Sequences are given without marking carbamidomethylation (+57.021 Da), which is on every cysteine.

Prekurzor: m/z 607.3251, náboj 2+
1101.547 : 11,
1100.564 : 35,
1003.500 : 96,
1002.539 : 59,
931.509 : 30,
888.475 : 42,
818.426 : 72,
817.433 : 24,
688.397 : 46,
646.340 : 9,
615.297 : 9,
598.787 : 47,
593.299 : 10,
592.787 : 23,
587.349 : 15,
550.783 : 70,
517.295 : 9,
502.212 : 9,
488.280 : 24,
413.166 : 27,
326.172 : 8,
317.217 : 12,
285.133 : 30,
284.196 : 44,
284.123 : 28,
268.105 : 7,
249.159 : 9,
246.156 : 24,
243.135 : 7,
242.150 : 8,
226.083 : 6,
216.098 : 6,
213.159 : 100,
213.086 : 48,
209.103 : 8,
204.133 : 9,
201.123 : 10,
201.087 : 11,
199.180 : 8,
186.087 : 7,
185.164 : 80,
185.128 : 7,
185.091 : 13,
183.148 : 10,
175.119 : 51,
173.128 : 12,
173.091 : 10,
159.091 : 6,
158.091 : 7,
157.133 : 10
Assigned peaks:
175.119  y1
246.156  y2
488.280  y4
587.349  y5
688.397  y6
817.433  y7
888.475  y8
1003.500  y9
1100.564  y10
550.783  y10^2
326.172  b3
158.091  y1-NH3
183.148  a2
284.123  int PDA
413.166  int PDAE
Putative IDs: {"LPDAETVLEAR": 0.99}
Mods: none | Formula: C52H88N14O19 | Monoisotopic mass: 1212.6350 Da | Error: +0.5 ppm | Protein: ATP-dependent RNA helicase DeaD (deaD, Q9I003) | Measured neutral mass: 1212.636 Da | Order not shown by the fragments: L8-E9
Looks chimeric with: VLAITAEAEIGK, 2+, precursor 607.85. Ions: y2 204.133, b2 213.159, b3 284.196, y3 317.217, y5 517.295, y6 646.340, y8 818.426, y9 931.509, y10 1002.539

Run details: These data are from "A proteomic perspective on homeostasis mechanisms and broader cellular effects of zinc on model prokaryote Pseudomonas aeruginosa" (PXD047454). The sample was obtained from Pseudomonas aeruginosa PAO1. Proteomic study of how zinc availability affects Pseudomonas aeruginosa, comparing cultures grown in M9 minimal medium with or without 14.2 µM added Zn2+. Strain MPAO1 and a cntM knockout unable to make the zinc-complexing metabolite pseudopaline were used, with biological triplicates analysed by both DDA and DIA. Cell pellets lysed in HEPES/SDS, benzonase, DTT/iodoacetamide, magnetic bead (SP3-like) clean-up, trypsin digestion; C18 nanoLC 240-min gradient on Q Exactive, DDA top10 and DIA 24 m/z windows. Experimental condition: material: cells; medium: M9 minimal medium; time: 16 h (mid-log phase). Digest: trypsin. These spectra were measured on Q Exactive.